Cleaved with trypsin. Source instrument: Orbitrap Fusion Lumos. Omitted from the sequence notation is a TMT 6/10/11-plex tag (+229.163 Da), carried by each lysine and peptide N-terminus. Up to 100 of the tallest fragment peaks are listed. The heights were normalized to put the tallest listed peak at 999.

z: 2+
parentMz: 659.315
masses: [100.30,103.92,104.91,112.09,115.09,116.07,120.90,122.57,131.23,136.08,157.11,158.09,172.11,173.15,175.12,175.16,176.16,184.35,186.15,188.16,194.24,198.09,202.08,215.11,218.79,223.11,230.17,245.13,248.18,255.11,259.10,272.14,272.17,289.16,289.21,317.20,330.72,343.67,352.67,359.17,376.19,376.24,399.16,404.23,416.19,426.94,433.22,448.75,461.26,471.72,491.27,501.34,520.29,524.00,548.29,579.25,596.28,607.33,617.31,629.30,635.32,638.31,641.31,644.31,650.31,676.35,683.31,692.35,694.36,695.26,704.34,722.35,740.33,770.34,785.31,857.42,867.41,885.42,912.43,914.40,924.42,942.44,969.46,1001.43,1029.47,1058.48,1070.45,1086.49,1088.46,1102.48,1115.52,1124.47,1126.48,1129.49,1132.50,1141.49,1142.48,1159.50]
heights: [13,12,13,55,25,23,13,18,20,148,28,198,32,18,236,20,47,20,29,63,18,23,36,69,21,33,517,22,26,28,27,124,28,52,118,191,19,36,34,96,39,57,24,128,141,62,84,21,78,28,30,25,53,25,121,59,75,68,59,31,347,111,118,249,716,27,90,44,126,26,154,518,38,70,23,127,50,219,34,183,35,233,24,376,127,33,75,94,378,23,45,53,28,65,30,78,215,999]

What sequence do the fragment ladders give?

The neutral mass calculated from the precursor m/z 659.315 and charge 2+ is 1316.615 Da.

For the y series, read from the C-terminus and start from water plus a proton (19.018):
y1 175.12: +156.10 = R
y? 289.16: +114.04 = possibly N, or G + G
y? 376.19: +87.03 = S
y? 433.22: +57.03 = G
y? 596.28: +163.06 = Y
y? 683.31: +87.03 = S
y? 770.34: +87.03 = S
y? 914.40: +144.06 = possibly G + S (order not shown)
y? 1001.43: +87.03 = S
Subtracting the last y ion from MH+: 316.19 = S with the terminal +229.16

Series: b; read from: N-terminus; start: a proton (1.007):
b1 317.20: +316.19 = S with the terminal +229.16
b2 404.23: +87.03 = S
b3 461.26: +57.03 = G
b4 548.29: +87.03 = S
b5 635.32: +87.03 = S
b6 722.35: +87.03 = S
b7 885.42: +163.07 = Y
b8 942.44: +57.02 = G
b9 1029.47: +87.03 = S
b10 1086.49: +57.02 = G
Spacing between the final b ion and MH+ minus water: 213.12 = possibly G + R, or N + V (order not shown)

From b 1086.49, y 175.12 and the neutral mass: 57.02 = G

Spectrum assigned to SSGSSSYGSGGR (calc. 1316.616 Da).

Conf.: secure
Fragment annotation: Imm-R-NH3 (112.09), Imm-Y (136.08), y1-H2O (157.11), y1-NH3 (158.09), y1 (175.12), internal GSG (202.08), y2-NH3 (215.11), tag ion (230.17), internal GSGG (259.10), y3-NH3 (272.14), y3 (289.16), a1 (289.21), b1 (317.20), y4-NH3 (359.17), y4 (376.19), a2 (376.24), b2 (404.23), y5-NH3 (416.19), y5 (433.22), b3 (461.26), a4 (520.29), b4 (548.29), y6-NH3 (579.25), y6 (596.28), a5 (607.33), b5-H2O (617.31), b5 (635.32), precursor-H2O²⁺ (650.31), y7 (683.31), a6 (694.36), b6-H2O (704.34), b6 (722.35), y8 (770.34), a7 (857.42), b7-H2O (867.41), b7 (885.42), y10 (914.40), b8-H2O (924.42), b8 (942.44), y11 (1001.43), b9 (1029.47), b10 (1086.49)